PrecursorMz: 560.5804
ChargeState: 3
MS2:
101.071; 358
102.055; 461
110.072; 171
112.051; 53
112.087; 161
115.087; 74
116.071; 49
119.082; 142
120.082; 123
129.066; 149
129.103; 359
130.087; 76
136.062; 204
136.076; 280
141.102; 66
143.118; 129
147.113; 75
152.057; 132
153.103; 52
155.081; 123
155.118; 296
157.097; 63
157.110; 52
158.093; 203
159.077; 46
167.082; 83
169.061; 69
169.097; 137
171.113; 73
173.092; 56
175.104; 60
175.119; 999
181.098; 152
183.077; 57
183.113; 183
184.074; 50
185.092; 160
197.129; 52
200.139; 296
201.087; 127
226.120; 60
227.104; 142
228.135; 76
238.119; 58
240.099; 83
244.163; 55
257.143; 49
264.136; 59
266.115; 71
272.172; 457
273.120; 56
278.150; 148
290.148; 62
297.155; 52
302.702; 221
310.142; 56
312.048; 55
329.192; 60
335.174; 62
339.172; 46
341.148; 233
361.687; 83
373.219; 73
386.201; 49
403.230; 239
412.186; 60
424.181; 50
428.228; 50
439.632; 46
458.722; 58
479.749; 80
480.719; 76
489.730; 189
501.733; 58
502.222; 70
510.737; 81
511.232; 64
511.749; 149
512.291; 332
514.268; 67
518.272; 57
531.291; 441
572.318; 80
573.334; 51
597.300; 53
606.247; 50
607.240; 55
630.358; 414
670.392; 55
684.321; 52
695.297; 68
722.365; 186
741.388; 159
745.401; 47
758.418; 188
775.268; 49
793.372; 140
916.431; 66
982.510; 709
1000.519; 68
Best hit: EAT(ph)PENAEQVQIDR
Confidence: firm
Lower-ranked matches: nothing close
PTMs: phosphorylation on T3
Chemical formula: C65H107N20O30P
Calculated mass: 1678.7200 Da
Precursor error: -0.4 ppm
Backbone bonds with an ion: 8 of 13
Organism: Neurospora crassa
Order taken from the database: E1-A2, T3-N6, A7-E8
Interpreted peaks:
101.071	immonium Q
102.055	a1+
112.087	immonium R-NH3
157.110	y1-H2O+
158.093	y1-NH3+
173.092	a2+
175.119	y1+
183.077	b2-H2O+
201.087	b2+
257.143	y4-H2O++
273.120	y2-NH3+
290.148	y2+
341.148	PEN internal
386.201	y3-NH3+
403.230	y3+
412.186	PENA internal
479.749	y8++
514.268	y4-NH3+
531.291	y4+
630.358	y5+
695.297	b7-H3PO4+
741.388	y6-NH3+
758.418	y6+
775.268	b7-H2O+

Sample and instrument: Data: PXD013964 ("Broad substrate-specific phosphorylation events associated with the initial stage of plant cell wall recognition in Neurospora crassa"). Sample species: Neurospora crassa. Sample conditions: strain: FGSC 2489; genotype: wild type; medium: Vogel's salts, pre-grown on 2% sucrose; treatment: cellobiose; dose: 0.5%; time: 2 minute; extract: IMAC phosphopeptide enrichment. The proteins underwent trypsin digestion. Instrument = Q Exactive.